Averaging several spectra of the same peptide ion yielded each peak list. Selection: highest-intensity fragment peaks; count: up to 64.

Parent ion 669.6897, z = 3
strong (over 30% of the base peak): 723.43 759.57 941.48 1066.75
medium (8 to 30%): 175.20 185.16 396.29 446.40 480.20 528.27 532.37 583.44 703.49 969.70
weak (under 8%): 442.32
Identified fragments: 175.20 (y1+ +R), 759.57 (y7+), 969.70 (y9+ +LP), 1066.75 (y10+ +P), 396.29 (b3+ +HEE), 723.43 (b6+ +TPE), 941.48 (b8+ +AF)
Candidate: HEETPEAFPLPSSVVIVR - 90%
Mods: none
Calculated monoisotopic mass: 2006.0473 Da
Intensity explained: 78%
Backbone bonds with an ion: 6 of 17

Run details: The material is from Zea mays. How were the ions fragmented? By HCD. The fragment scans are low resolution (about ±0.5 m/z).